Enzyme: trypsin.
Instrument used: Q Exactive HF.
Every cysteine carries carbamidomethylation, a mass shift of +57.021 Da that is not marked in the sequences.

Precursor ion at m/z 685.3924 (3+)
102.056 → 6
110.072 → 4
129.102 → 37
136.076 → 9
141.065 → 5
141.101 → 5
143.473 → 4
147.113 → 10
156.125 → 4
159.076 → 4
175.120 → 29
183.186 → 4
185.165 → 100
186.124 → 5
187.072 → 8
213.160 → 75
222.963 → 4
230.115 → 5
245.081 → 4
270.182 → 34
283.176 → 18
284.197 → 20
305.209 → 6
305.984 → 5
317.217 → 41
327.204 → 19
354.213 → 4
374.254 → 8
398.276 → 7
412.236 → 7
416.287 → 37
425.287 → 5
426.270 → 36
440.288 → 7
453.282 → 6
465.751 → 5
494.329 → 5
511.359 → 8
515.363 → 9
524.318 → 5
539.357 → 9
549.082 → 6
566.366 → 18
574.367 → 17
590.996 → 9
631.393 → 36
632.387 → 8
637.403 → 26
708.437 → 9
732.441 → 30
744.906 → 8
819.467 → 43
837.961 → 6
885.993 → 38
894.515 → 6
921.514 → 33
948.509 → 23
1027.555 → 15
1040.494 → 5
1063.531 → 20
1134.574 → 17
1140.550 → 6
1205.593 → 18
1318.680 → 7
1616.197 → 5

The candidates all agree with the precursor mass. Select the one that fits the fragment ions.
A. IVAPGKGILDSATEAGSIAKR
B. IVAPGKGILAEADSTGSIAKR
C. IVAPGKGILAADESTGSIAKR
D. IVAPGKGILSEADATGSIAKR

The answer is C. The matched b and y ions number 13 for A, 16 for B, 18 for C and 14 for D.

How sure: 0.99
Identified fragments:
185.17: a2
213.16: b2
819.47: y8
885.99: y18²⁺
631.39: y6
921.51: y19²⁺
732.44: y7
175.12: y1
948.51: y9
1063.53: y10
284.20: b3
566.37: b6
1205.59: y12
283.18: int. PGK
574.37: y5
1134.57: y11
591.00: y18³⁺
374.25: y3
744.91: y15²⁺
187.07: int. AD
1318.68: y13
453.28: int. PGKGI
102.06: E immonium
465.75: y9-H2O²⁺
425.29: b9²⁺
141.07: int. TG-H2O
186.12: int. GK
354.21: int. APGK
159.08: int. TG